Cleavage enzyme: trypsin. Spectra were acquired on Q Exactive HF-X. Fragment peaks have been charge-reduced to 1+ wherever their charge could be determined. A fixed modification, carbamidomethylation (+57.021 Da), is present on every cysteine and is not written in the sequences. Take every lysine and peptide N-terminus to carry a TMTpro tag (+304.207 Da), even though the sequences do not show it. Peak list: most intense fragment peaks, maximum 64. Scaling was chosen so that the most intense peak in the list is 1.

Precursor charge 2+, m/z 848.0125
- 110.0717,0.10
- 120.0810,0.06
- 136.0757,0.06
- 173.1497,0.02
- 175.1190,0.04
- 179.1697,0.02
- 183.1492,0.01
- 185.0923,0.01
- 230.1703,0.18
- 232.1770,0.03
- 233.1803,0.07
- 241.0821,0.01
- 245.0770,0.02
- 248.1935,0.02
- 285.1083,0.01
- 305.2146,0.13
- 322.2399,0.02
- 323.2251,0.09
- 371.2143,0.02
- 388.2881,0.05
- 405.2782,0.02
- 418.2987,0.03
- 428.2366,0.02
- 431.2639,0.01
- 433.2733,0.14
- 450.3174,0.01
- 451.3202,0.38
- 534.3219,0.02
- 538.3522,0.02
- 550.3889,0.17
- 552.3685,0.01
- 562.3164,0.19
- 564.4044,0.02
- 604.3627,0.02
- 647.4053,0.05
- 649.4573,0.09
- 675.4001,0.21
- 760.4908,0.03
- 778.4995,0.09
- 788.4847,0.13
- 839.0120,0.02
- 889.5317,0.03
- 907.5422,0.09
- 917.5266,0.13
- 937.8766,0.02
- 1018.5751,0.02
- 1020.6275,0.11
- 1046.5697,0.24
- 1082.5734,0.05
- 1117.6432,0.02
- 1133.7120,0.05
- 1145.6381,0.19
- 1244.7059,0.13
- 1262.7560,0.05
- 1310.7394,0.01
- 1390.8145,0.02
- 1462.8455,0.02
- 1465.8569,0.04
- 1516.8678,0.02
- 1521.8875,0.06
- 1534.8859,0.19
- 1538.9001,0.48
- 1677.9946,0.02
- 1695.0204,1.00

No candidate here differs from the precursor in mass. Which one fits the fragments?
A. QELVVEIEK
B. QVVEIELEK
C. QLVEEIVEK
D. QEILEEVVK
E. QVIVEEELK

Option: D; peptide: QEILEEVVK. b and y ion matches: 8 for A, 4 for B, 4 for C, 16 for D and 5 for E.

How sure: near certain
Marked peaks: 305.21 intact tag, 405.28 a1+, 433.27 b1+, 451.32 y1+, 534.32 a2+, 550.39 y2+, 562.32 b2+, 647.41 a3+, 649.46 y3+, 675.40 b3+, 760.49 y4-H2O+, 778.50 y4+, 788.48 b4+, 839.01 parent-H2O++, 889.53 y5-H2O+, 907.54 y5+, 917.53 b5+, 1018.58 a6+, 1020.63 y6+, 1046.57 b6+, 1117.64 a7+, 1133.71 y7+, 1145.64 b7+, 1244.71 b8+, 1262.76 y8+, 1695.02 parent+